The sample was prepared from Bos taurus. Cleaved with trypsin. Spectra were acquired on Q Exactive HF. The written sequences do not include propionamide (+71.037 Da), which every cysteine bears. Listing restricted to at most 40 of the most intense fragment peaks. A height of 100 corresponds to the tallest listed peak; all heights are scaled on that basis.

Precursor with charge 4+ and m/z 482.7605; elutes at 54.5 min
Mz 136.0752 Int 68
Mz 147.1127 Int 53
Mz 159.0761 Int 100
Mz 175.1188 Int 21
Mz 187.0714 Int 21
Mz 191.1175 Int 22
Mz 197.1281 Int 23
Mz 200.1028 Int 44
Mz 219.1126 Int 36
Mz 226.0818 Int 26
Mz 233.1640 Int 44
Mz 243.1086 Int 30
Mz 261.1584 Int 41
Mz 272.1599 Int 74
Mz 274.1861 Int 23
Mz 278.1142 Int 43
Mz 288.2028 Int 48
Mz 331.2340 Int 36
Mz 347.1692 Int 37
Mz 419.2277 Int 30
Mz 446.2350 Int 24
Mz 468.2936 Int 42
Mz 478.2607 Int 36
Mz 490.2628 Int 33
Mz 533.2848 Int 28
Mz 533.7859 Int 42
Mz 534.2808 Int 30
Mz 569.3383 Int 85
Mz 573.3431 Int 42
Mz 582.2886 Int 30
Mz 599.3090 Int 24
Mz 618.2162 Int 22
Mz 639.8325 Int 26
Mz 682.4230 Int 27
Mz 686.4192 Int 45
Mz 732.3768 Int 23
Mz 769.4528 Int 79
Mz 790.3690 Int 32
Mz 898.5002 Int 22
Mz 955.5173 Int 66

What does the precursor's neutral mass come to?
Take the m/z, subtract 1.00728, multiply what remains by 4, and you get 1927.013 Da.

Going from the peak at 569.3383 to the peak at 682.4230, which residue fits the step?
Difference 113.0847, in line with leucine or isoleucine (L/I) (residue mass 113.0841).

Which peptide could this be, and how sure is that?
SALFAQINQGESITHALK
Assignment confidence: confident, 99%

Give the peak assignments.
  147.1127 y1
  331.2340 y3
  468.2936 y4
  569.3383 y5
  682.4230 y6
  769.4528 y7
  898.5002 y8
  955.5173 y9
  478.2607 y9++
  599.3090 y11++
  159.0761 b2
  272.1599 b3
  419.2277 b4
  490.2628 b5
  533.2848 y10-H2O++
  533.7859 y10-NH3++
  187.0714 int(GE)
  191.1175 int(FA-CO)
  200.1028 int(AQ)
  219.1126 int(FA)
  233.1640 int(LF-CO)
  243.1086 int(NQ)
  261.1584 int(LF)
  347.1692 int(FAQ)

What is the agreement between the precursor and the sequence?
m/z (calc) = 482.7614; error = -1.8 ppm.

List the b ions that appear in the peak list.
b2, b3, b4 and b5.

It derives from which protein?
Adenylyl cyclase-associated protein 1 (CAP1, Q3SYV4), residues 255 to 272.

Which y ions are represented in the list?
y1, y3, y4, y5, y6, y7, y8, y9 and y11.